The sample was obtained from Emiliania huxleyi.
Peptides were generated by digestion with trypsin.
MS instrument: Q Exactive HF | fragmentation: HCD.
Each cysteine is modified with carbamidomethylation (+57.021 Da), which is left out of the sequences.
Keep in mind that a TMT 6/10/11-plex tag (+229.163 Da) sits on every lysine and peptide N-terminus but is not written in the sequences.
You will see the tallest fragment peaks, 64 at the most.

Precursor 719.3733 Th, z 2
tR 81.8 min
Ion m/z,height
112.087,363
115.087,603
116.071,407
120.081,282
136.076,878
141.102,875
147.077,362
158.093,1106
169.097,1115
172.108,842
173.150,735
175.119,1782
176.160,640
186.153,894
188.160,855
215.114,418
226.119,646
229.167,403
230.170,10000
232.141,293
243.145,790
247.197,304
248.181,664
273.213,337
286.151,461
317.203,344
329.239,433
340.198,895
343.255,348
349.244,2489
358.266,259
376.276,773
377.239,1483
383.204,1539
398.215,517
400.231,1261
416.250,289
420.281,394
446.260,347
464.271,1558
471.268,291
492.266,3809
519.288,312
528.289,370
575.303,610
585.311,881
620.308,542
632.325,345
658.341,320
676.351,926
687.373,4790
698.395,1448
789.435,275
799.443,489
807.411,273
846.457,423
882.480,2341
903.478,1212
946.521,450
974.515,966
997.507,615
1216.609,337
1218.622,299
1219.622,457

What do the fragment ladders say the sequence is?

At charge 2+, a precursor m/z of 719.3733 gives a neutral mass of 1436.732 Da.

In the y series, reading runs from the C-terminus and begins at water plus a proton (19.018):
y1 175.119: +156.101 = R
y2 232.141: +57.022 = G
y4 400.231: +168.090 = a gap consistent with A + P
y5 471.268: +71.037 = A
y6 528.289: +57.021 = G
y7 585.311: +57.022 = G
y8 698.395: +113.084 = L/I
y9 799.443: +101.048 = T
MH+ minus the last y ion: 638.30 = an open gap

b ions, from the N-terminus, starting at a proton (1.007):
b1 377.239: +376.232 = F with the terminal +229.16
b2 492.266: +115.027 = D

The complement of y 799.443 lies 147.04 from b 492.266: M(+15.99)

Partial sequence: FDM(+15.99)TLGGA(168.090 Da)GR. Any L could be I.

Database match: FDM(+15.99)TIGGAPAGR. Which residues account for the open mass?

PA weighs 168.090, for the gap of 168.090.
Peptide mass: 1436.728 Da (calculated).

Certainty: 99%
Assigned peaks: 112.09: immonium R-NH3; 120.08: immonium F; 158.09: y1-NH3+; 175.12: y1+; 215.11: y2-NH3+; 226.12: internal GAP; 230.17: whole tag; 232.14: y2+; 286.15: y3-NH3+; 349.24: a1+; 377.24: b1+; 383.20: y4-NH3+; 400.23: y4+; 464.27: a2+; 471.27: y5+; 492.27: b2+; 528.29: y6+; 575.30: b3-CH4SO+; 585.31: y7+; 676.35: b4-CH4SO+; 687.37: precursor-CH4SO++; 698.40: y8+; 789.44: b5-CH4SO+; 799.44: y9+; 846.46: b6-CH4SO+; 882.48: y10-CH4SO+; 903.48: b7-CH4SO+; 974.52: b8-CH4SO+; 997.51: y11-CH4SO+